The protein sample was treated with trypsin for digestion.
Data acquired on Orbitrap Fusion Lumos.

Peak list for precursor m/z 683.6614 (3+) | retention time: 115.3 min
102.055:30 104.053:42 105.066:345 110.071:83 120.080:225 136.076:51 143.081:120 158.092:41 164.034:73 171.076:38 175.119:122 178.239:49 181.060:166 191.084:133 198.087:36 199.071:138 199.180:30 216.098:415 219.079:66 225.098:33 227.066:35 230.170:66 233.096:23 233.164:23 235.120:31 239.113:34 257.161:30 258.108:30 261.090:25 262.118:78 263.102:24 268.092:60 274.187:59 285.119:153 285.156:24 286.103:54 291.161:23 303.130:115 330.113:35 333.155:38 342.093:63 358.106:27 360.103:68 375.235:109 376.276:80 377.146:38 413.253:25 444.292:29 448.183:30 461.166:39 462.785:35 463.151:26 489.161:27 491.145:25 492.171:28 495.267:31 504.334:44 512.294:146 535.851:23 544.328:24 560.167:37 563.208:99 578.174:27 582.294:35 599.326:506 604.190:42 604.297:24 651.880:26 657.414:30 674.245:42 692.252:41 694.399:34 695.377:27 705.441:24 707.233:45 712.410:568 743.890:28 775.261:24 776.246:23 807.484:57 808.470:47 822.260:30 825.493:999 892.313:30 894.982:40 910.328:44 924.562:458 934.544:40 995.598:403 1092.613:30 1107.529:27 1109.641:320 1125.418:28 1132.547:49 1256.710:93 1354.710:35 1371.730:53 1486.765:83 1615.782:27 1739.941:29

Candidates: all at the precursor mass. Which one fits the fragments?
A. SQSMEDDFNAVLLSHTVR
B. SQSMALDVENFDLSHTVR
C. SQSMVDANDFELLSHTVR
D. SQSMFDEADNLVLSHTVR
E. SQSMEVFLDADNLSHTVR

SQSMEDDFNAVLLSHTVR, candidate A.

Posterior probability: 0.99
Fragment annotation:
* 825.493 = y7
* 712.410 = y6
* 599.326 = y5
* 924.562 = y8
* 216.098 = b2
* 995.598 = y9
* 1109.641 = y10
* 120.080 = imm(F)
* 285.119 = b3-H2O
* 512.294 = y4
* 199.071 = b2-NH3
* 191.084 = internal-SM-CO
* 175.119 = y1
* 303.130 = b3
* 375.235 = y3
* 563.208 = b5
* 1256.710 = y11
* 110.071 = imm(H)
* 1486.765 = y13
* 262.118 = internal-FN
* 360.103 = internal-EDD
* 219.079 = internal-SM
* 342.093 = internal-EDD-H2O
* 274.187 = y2
* 807.484 = y7-H2O
* 286.103 = b3-NH3
* 1371.730 = y12
* 808.470 = y7-NH3
* 104.053 = imm(M)
* 158.092 = y1-NH3
* 377.146 = internal-DFN
* 333.155 = internal-FNA
* 198.087 = b2-H2O
* 462.785 = y8^2
* 582.294 = y5-NH3
* 1354.710 = y12-NH3
* 694.399 = y6-H2O
* 239.113 = internal-HT
* 225.098 = internal-SH
* 495.267 = y4-NH3
* 102.055 = imm(E)
* 448.183 = internal-DFNA
* 257.161 = y2-NH3
* 1092.613 = y10-NH3
* 743.890 = y13^2
* 1125.418 = b10
* 492.171 = internal-DDFN
* 695.377 = y6-NH3
* 463.151 = internal-SMED
* 413.253 = y7^2
* 261.090 = internal-ME
* 491.145 = internal-MEDD
* 263.102 = internal-DF
* 285.156 = internal-NAV
* 775.261 = b7-H2O
* 233.096 = internal-ME-CO
* 776.246 = b7-NH3
* 291.161 = y5-H2O^2